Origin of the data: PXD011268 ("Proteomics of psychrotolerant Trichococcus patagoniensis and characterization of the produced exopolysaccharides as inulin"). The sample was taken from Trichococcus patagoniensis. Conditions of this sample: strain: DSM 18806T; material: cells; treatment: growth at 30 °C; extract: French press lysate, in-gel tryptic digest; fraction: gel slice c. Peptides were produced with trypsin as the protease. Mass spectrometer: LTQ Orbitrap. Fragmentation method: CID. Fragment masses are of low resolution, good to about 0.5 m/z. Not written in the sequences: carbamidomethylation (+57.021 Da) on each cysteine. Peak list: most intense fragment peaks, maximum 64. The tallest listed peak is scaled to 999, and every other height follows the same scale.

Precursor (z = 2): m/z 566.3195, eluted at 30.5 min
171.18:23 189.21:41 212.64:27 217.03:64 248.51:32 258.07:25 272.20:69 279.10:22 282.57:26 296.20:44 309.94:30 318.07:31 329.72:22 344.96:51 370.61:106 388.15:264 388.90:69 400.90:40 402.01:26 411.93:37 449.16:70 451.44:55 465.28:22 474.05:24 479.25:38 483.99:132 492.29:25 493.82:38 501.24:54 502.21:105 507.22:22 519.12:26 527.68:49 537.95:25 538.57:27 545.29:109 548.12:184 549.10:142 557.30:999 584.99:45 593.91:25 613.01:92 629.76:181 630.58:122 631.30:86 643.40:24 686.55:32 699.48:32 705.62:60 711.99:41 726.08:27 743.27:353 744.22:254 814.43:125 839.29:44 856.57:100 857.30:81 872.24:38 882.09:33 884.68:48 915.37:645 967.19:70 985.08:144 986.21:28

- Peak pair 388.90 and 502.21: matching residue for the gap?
  Difference 113.31, in line with leucine or isoleucine (L/I) (residue mass 113.08).

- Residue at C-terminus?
  Lysine [K].

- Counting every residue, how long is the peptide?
  A total of 10 residues.

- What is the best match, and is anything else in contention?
  SETALELIQK 0.99

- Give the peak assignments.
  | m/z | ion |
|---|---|
| 217.03 | b2 |
| 258.07 | y2-17 |
| 318.07 | b3 |
| 388.15 | y3 |
| 388.90 | b4 |
| 483.99 | b5-18 |
| 501.24 | y4 |
| 502.21 | b5 |
| 557.30 | prec-18^2+ |
| 631.30 | b6 |
| 743.27 | y6 |
| 814.43 | y7 |
| 839.29 | b8-18 |
| 857.30 | b8 |
| 915.37 | y8 |

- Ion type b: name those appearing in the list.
  b2, b3, b4, b5, b6 and b8.

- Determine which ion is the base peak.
  m/z 557.30: prec-18^2+, the whole peptide after loss of water.

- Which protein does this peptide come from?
  HPr kinase/phosphorylase (hprK, A0A2T5IMG9), residues 161 to 170.

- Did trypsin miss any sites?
  The peptide contains none.